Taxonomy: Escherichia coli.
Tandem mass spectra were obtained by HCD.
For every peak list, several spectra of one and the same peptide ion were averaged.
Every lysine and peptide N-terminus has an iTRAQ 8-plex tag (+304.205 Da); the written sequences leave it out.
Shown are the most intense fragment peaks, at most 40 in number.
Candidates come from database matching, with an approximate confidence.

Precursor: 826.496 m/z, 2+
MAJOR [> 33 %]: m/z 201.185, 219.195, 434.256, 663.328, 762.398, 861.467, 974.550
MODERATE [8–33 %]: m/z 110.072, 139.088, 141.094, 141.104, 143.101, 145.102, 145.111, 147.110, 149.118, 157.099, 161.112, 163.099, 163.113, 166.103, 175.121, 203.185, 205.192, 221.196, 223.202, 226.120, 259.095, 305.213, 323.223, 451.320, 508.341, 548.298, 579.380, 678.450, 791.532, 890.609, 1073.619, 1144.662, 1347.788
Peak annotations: intact tag = 305.213, b1 = 434.256, y1 = 451.320, y2 = 508.341, b2 = 548.298, y3 = 579.380, b3 = 663.328, y4 = 678.450, b4 = 762.398, y5 = 791.532, b5 = 861.467, y6 = 890.609, b6 = 974.550, b7 = 1073.619, b8 = 1144.662
Best match: ENDVVLVAGK, 99%
Chemical formula: C59[13C]14H126N18[15N]2O22 | Calculated mass: 1650.9766 Da | Share of listed intensity explained: 42% | Bonds covered: 9 of 9 | Protein: UDP-N-acetylmuramoyl-L-alanyl-D-glutamate--2,6-diaminopimelate ligase (murE, P22188) | Protein positions: 457-466 | Protein's organism: Escherichia coli | Residues whose order the peaks leave open: none